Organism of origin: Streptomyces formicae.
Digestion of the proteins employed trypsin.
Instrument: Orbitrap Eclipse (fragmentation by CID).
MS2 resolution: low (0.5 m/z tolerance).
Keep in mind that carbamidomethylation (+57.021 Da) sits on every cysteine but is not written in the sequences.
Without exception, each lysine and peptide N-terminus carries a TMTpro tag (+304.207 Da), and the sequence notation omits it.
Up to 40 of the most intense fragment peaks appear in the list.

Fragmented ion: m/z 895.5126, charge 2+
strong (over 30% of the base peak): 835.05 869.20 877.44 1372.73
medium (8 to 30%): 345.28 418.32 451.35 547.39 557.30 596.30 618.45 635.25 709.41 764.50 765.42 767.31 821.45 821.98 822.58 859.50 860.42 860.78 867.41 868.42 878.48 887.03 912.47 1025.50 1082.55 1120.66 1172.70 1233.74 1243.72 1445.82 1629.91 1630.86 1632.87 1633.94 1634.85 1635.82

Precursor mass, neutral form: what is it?
1789.011 Da, found by subtracting 1.00728 from the m/z and multiplying the difference by 2.

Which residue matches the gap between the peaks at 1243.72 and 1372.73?
Peak-to-peak difference 129.01; matches glutamate (E), residue mass 129.04.

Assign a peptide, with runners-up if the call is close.
#1 IEAFINQLPDVAR (prob. 0.99)

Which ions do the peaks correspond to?
y3: 345.28
y5: 557.30
y8: 912.47
y9: 1025.50
y10: 1172.70
y11: 1243.72
y12: 1372.73
b1: 418.32
b2: 547.39
b3: 618.45
b4: 765.42
b7: 1120.66
b8: 1233.74
b10: 1445.82
b5-H2O: 860.42